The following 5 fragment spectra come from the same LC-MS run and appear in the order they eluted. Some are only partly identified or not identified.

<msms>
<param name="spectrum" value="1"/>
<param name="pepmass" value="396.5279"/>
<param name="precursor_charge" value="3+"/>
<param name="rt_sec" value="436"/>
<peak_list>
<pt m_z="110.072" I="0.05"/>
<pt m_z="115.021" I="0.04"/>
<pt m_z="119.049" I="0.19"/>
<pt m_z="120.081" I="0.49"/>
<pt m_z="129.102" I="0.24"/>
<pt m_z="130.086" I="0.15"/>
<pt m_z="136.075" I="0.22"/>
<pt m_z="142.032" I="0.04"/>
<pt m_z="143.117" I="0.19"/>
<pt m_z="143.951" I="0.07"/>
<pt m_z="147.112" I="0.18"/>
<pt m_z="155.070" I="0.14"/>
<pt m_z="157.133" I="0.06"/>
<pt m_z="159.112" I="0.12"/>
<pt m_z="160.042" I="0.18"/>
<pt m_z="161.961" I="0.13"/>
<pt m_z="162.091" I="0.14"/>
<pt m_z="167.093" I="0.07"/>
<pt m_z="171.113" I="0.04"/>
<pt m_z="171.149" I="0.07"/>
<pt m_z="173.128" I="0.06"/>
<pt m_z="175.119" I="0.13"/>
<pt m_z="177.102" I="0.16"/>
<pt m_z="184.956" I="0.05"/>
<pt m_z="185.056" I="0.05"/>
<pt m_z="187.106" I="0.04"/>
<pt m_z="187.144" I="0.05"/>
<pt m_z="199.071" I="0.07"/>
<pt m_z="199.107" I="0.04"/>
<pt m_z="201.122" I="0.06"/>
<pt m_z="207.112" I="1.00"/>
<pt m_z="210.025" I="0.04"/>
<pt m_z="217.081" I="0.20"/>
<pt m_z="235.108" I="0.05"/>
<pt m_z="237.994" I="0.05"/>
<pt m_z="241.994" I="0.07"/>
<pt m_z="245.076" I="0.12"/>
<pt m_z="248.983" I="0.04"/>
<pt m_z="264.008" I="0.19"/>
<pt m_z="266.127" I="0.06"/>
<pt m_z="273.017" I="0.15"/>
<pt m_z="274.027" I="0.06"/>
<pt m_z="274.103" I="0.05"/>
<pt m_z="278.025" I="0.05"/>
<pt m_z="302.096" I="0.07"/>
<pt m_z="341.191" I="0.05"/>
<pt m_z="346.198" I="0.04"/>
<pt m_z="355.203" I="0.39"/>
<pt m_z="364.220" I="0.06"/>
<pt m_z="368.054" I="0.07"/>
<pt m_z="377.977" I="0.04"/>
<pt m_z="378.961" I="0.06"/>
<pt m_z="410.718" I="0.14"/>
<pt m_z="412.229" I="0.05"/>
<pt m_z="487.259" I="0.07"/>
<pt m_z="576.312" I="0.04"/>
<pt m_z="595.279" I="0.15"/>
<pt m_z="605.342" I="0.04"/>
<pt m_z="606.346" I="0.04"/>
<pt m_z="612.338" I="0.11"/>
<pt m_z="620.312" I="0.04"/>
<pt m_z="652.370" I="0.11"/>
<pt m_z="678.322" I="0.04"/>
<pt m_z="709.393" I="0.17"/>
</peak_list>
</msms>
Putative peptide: SFDEPTVAH[Carbamidomethyl]K
Posterior probability: 90%
Other possibilities: n/a
Matched peaks:
ion	m/z
y1	147.112
y2	341.191
y3	412.229
y5	612.338
y6	709.393
y6^2+	355.203
b2	235.108
y1-18	129.102
y1-17	130.086
y6-18^2+	346.198
y7-18^2+	410.718
a2	207.112
imm(H)	110.072
imm(F)	120.081

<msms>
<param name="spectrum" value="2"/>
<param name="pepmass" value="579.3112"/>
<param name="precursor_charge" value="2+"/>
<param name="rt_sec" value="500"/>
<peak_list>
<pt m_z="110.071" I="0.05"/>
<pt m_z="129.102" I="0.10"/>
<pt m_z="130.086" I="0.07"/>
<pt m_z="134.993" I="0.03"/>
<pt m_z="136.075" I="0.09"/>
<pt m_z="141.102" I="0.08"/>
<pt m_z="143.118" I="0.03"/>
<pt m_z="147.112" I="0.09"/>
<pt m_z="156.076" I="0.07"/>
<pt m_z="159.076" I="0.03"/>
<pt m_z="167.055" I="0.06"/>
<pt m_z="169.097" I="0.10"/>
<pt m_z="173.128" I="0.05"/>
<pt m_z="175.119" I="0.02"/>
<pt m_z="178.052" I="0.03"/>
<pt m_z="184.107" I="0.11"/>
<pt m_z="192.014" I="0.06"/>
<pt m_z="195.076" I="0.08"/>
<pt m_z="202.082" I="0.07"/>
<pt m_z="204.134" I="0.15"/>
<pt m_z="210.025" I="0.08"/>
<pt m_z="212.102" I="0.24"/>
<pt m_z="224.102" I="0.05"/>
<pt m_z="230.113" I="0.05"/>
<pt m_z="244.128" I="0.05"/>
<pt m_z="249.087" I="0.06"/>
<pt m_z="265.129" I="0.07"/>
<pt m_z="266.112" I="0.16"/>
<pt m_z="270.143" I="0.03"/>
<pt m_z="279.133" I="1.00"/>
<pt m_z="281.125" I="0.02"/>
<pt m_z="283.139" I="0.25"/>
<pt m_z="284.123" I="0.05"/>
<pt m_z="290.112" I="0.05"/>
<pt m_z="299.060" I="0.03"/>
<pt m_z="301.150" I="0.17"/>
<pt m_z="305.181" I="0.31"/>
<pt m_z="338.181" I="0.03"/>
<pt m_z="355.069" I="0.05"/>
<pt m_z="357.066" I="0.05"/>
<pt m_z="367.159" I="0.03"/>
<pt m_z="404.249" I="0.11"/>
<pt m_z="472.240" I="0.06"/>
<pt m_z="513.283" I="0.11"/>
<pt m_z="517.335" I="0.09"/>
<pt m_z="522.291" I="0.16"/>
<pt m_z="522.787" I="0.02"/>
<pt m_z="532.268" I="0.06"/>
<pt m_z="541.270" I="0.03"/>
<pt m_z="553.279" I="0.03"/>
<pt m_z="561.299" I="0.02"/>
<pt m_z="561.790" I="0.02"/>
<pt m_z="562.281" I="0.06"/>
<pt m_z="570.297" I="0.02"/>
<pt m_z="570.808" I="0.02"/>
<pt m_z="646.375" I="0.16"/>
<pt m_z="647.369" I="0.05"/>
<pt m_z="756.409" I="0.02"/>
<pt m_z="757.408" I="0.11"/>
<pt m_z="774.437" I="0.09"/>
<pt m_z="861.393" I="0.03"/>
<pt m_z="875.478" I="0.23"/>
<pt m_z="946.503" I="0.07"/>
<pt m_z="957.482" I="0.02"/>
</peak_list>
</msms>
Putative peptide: no reliable match

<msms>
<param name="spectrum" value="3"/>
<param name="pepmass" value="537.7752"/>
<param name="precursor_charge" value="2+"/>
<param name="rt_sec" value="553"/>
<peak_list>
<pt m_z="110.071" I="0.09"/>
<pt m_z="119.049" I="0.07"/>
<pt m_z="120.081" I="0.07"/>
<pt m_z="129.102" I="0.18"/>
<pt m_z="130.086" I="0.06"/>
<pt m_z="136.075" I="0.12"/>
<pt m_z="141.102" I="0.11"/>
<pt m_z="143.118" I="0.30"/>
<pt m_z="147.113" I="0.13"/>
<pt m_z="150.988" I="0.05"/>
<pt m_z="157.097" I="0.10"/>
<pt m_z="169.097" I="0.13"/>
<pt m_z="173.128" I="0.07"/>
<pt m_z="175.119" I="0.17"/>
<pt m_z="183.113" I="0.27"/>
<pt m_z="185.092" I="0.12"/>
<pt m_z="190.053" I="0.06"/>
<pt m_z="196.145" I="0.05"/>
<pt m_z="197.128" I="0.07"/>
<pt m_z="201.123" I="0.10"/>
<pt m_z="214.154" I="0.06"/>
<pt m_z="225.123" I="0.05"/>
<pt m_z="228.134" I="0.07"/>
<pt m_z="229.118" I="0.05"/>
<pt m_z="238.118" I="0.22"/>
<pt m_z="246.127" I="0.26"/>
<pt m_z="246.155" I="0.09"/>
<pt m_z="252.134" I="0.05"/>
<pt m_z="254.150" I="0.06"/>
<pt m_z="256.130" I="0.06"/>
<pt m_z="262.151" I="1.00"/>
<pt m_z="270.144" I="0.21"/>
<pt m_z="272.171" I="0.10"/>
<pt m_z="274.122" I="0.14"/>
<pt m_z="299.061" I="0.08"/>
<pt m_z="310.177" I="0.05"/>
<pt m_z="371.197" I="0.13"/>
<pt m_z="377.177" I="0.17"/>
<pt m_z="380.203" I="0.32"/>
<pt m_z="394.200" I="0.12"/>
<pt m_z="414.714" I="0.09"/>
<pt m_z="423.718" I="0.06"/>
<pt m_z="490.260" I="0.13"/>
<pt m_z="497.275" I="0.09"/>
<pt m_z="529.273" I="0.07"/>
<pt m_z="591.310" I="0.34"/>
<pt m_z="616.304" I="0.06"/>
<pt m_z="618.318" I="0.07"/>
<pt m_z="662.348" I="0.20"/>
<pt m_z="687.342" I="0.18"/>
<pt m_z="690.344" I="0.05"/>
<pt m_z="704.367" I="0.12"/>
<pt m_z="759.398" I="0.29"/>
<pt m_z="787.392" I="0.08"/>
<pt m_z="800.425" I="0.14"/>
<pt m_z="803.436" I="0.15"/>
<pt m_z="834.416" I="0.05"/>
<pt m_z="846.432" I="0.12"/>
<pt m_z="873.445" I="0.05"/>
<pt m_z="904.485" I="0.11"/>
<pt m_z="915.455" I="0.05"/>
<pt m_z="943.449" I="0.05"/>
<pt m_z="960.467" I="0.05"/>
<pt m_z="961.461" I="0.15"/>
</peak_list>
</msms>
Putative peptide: LSSDKSFYK
Posterior probability: 85%
Other possibilities: n/a
Matched peaks:
ion	m/z
y1	147.113
y2	310.177
y6	787.392
y6^2+	394.200
y8	961.461
b2	201.123
b6	618.318
y1-18	129.102
y1-17	130.086
y8-18	943.449
b2-18	183.113
b3-18	270.144
a2	173.128
imm(F)	120.081
imm(Y)	136.075

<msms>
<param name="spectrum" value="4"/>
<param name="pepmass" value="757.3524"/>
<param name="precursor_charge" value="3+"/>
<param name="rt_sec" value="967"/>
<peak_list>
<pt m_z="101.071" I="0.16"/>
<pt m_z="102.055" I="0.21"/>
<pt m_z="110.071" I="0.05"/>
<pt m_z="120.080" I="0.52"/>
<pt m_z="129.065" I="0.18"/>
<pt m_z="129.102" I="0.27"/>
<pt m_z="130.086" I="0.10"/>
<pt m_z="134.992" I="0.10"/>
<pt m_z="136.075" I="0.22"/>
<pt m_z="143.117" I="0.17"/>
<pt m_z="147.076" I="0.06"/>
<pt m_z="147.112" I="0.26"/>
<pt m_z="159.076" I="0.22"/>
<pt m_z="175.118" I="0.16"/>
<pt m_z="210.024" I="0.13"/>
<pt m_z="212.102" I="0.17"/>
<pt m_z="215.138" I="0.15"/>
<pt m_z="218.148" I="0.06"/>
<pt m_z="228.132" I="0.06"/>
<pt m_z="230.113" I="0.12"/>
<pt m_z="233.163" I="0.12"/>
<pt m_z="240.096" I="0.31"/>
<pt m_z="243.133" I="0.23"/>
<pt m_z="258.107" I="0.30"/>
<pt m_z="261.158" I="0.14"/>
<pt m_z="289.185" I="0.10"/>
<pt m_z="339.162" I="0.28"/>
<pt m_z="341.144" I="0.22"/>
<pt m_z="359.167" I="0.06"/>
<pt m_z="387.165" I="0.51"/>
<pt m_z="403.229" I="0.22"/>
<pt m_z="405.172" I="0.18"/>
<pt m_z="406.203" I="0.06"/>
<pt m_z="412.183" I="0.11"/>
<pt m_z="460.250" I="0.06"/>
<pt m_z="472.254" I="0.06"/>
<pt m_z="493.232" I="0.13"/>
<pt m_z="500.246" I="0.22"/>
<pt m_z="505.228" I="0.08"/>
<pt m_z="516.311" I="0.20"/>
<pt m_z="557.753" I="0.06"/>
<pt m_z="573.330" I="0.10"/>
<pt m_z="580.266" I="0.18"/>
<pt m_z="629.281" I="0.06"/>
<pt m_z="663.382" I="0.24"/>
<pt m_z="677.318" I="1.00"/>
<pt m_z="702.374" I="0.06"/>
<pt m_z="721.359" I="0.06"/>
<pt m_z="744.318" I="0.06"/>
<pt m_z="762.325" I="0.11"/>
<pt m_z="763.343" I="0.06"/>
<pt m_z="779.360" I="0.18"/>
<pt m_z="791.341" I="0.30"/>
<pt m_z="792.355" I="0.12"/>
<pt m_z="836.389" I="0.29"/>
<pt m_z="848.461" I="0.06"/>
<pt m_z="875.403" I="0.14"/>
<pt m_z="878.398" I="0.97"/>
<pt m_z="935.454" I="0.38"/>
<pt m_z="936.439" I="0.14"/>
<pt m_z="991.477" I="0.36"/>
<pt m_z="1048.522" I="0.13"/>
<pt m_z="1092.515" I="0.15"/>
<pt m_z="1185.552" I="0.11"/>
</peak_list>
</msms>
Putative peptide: EQFLEDLSSTQ[Deamidated]ISNPSSSSGR
Posterior probability: 80%
Other possibilities: EQFLEDLSSTQISNPSSSSGR selected as M+1 (10%)
The 1 Da shift has two readings: isotope or deamidation.
Matched peaks, assuming the first:
ion	m/z
y1	175.118
y4	406.203
y5	493.232
y6	580.266
y7	677.318
y7^2+	339.162
y9	878.398
y10	991.477
b2	258.107
b3	405.172
b6	762.325
b7	875.403
b2-18	240.096
b3-18	387.165
b4-18	500.246
b5-18	629.281
b6-18	744.318
a1	102.055
a2	230.113
internal-NP	212.102
internal-LE-28	215.138
internal-FL-28	233.163
internal-LE	243.133
internal-FL	261.158
internal-FLED	505.228
imm(Q)	101.071
imm(F)	120.080

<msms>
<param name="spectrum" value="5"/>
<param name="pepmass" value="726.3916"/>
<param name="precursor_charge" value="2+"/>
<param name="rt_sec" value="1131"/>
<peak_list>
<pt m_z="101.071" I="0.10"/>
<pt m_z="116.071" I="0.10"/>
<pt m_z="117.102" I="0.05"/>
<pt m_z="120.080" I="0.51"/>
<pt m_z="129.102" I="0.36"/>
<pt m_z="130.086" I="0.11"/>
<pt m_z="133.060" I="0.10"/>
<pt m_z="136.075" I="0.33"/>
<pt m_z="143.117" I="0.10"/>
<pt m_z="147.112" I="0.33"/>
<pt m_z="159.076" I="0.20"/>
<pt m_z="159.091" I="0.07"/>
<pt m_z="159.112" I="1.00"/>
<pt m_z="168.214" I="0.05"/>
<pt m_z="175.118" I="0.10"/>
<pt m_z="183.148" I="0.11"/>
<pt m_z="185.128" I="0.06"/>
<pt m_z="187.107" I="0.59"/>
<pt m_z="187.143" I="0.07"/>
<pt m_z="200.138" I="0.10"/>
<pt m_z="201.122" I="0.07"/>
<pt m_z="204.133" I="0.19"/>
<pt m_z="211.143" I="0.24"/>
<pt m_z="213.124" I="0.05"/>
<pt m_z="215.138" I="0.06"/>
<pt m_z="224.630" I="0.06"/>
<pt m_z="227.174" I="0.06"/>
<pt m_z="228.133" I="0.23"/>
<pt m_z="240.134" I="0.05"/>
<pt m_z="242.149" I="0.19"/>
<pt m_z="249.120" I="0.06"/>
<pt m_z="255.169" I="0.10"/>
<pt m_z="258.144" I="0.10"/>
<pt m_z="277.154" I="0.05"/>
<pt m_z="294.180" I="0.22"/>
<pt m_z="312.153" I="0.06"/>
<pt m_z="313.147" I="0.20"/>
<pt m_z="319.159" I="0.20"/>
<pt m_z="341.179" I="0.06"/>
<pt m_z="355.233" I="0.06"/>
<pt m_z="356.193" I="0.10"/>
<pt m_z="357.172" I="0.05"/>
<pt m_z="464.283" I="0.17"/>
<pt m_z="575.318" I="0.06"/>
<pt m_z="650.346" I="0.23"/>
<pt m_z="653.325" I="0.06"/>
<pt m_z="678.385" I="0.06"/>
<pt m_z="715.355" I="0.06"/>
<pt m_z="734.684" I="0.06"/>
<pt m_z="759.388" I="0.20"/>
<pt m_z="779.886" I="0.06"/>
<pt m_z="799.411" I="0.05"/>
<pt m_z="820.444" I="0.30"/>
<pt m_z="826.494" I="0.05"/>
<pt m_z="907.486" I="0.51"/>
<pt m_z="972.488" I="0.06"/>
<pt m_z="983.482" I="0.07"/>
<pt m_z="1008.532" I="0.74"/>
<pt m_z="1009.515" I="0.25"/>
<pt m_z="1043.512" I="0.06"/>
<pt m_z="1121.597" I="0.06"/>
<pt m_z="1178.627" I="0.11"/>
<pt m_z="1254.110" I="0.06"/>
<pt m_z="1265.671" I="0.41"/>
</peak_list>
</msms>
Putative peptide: SVSGLTSGIE[Carbamidomethyl]GLFK
Posterior probability: 75%
Other possibilities: n/a
Matched peaks:
ion	m/z
y1	147.112
y2	294.180
y4	464.283
y5	650.346
y7	820.444
y8	907.486
y9	1008.532
y11	1178.627
y12	1265.671
b2	187.107
y1-18	129.102
y1-17	130.086
y2-17	277.154
b4-18	313.147
a2	159.112
internal-LT-28	187.143
internal-LT	215.138
internal-SGL-18	240.134
internal-SGL	258.144
internal-GIE[Carbamidomethyl]	357.172
imm(F)	120.080

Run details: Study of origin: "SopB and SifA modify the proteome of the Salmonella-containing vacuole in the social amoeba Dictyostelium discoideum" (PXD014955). The study's record names Dictyostelium discoideum and Salmonella enterica subsp. enterica serovar Typhimurium str. 14028S. The study asks how the Salmonella Typhimurium effectors SopB and SifA remodel the Salmonella-containing vacuole in the amoeba Dictyostelium discoideum. Fractions enriched in the vacuoles were isolated from amoebae infected with wild-type, sopB or sifA bacteria and analysed by gel-fractionated shotgun proteomics. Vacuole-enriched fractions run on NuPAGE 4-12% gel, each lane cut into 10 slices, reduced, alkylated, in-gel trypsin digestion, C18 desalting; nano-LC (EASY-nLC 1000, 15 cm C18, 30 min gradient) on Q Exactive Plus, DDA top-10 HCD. Recorded for this sample: fraction: gel slice 5. The digest was prepared with trypsin. Frag. method: HCD.